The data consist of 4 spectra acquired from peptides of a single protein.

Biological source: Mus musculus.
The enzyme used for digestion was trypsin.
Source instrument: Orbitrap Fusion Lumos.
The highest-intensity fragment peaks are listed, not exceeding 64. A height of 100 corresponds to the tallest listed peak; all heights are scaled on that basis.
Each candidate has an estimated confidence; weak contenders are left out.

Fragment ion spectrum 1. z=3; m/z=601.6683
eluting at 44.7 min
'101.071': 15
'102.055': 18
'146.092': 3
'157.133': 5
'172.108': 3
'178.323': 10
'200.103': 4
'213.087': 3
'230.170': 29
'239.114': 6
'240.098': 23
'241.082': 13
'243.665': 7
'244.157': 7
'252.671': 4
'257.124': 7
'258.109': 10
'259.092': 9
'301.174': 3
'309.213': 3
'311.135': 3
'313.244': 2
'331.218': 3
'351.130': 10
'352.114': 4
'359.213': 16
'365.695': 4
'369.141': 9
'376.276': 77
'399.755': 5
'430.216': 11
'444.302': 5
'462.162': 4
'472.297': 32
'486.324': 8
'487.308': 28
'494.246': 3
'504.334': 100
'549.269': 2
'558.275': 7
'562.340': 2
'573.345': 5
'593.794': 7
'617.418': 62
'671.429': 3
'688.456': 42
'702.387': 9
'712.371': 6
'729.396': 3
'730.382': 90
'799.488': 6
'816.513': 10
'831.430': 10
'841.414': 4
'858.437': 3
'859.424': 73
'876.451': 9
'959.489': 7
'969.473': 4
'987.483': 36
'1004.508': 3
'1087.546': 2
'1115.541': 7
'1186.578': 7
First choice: [+229.1629]-Q[+0.9840]LEEEQQALQK[+229.1629]
Certainty: 99%
Assignments:
504.334 → y2
730.382 → b4
376.276 → y1
859.424 → b5
617.418 → y3
688.456 → y4
987.483 → b6
472.297 → b2
230.170 → tag ion
487.308 → y2-NH3
240.098 → internal EQ-H2O
102.055 → imm E
359.213 → b1
101.071 → imm Q
241.082 → internal EE-H2O
831.430 → a5
816.513 → y5
258.109 → internal EQ
702.387 → a4
259.092 → internal EE
486.324 → y2-H2O
1115.541 → b7
959.489 → a6
1186.578 → b8
244.157 → y2-NH3++
257.124 → internal QQ
799.488 → y5-NH3
712.371 → b4-H2O
573.345 → a3
444.302 → a2
252.671 → y2++
841.414 → b5-H2O
200.103 → internal QA
969.473 → b6-H2O
309.213 → y3++
172.108 → internal QA-CO
671.429 → y4-NH3
331.218 → a1
1087.546 → a7

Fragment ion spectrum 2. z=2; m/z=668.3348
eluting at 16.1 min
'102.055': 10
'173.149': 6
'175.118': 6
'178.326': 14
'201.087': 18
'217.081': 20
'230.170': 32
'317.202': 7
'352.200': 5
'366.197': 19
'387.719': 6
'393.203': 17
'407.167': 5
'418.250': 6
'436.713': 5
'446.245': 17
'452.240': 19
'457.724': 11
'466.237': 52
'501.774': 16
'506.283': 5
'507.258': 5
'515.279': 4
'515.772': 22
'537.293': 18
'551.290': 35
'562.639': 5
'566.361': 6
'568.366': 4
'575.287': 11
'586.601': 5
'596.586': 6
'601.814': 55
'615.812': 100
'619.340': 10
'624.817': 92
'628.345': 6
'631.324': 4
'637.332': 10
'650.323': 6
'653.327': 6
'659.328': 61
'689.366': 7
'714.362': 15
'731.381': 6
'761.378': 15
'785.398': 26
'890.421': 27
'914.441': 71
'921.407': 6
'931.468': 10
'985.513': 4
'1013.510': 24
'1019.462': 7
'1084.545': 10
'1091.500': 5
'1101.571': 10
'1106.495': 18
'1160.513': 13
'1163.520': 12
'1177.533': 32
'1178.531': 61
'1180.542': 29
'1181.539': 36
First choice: [+229.1629]-SEERAEVAES
Certainty: 99%
Assignments:
615.812 → b9++
914.441 → b6-NH3
659.328 → p-H2O++
466.237 → b6++
551.290 → b8++
230.170 → tag ion
890.421 → y8
785.398 → b5-NH3
1013.510 → b7-NH3
515.772 → b7++
217.081 → y2-H2O
201.087 → internal AE
446.245 → b2
393.203 → b5-NH3++
714.362 → b4-NH3
761.378 → y7
457.724 → b6-NH3++
575.287 → b3
102.055 → imm E
1101.571 → b8
931.468 → b6
1084.545 → b8-NH3
317.202 → b1
1019.462 → y9
418.250 → a2
731.381 → b4
436.713 → y8-H2O++
507.258 → b7-NH3++

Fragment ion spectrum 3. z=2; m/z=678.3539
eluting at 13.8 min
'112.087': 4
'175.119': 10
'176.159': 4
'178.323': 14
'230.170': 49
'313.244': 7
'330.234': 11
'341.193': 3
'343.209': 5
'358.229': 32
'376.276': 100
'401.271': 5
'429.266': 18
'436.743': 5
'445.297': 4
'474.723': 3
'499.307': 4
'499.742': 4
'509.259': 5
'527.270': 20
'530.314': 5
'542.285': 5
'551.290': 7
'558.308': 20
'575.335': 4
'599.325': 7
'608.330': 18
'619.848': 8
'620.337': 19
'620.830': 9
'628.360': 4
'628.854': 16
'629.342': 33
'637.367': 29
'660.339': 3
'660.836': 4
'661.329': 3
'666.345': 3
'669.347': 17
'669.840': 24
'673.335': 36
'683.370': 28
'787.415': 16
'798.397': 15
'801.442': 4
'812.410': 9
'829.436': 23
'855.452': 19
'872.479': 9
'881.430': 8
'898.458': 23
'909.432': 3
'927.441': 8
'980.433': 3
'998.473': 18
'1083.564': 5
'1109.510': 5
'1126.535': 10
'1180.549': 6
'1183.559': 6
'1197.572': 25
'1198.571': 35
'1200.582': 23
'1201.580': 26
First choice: [+229.1629]-QAEDRC[+47.9847]K[+229.1629]
Certainty: 90%
Assignments:
376.276 → y1
230.170 → tag ion
673.335 → b4
358.229 → b1
683.370 → y3
669.840 → p-NH3++
829.436 → b5
558.308 → b3
527.270 → y2
998.473 → y6
429.266 → b2
669.347 → p-H2O++
798.397 → y4
330.234 → a1
812.410 → b5-NH3
927.441 → y5
530.314 → a3
401.271 → a2
509.259 → y2-H2O
499.742 → y6++
112.087 → imm R-NH3
801.442 → a5
980.433 → b6
909.432 → y5-H2O
666.345 → y3-NH3

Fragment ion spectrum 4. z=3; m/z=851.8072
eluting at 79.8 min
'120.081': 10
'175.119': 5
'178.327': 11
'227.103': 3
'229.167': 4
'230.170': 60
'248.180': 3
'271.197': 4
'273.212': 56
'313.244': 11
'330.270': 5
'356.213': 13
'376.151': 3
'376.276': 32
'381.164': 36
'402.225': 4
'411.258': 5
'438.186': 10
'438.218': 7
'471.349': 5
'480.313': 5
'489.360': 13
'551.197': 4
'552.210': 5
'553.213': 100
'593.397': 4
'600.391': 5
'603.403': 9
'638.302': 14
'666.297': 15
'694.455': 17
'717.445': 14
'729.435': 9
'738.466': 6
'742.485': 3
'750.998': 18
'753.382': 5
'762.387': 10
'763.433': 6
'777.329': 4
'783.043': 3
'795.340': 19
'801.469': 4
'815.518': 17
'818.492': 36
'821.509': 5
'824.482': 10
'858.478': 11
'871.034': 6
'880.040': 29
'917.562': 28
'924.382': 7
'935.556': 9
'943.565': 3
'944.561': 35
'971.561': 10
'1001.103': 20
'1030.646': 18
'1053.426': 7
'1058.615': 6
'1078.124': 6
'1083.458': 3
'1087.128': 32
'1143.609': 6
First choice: [+229.1629]-C[+47.9847]GDLEEELK[+229.1629]IVTNNLK[+229.1629]
Certainty: 90%
Assignments:
553.213 → b3
230.170 → tag ion
818.492 → y5
381.164 → b1
944.561 → y12++
376.276 → y1
1087.128 → y15++
880.040 → y11++
917.562 → y6
1001.103 → y13++
795.340 → b5
1030.646 → y7
750.998 → y9++
694.455 → y8++
815.518 → y10++
666.297 → b4
638.302 → a4
717.445 → y4
489.360 → y2
762.387 → b9++
438.186 → b2
603.403 → y3
729.435 → internal EELK[+229.1629]
935.556 → y12-H2O++
924.382 → b6
1053.426 → b7
1078.124 → y15-H2O++
871.034 → y11-H2O++
1058.615 → y14++
471.349 → y2-H2O
753.382 → b9-H2O++
600.391 → internal ELK[+229.1629]
777.329 → b5-H2O
801.469 → y5-NH3
742.485 → y9-NH3++

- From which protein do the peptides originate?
  Tropomyosin beta chain (Tpm2, P58774).

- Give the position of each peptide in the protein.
  QAEDRCK (31-37), QLEEEQQALQK (38-48), SEERAEVAES (179-188), CGDLEEELKIVTNNLK (190-205).

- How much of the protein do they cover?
  A total of 44 of 284 residues (15%).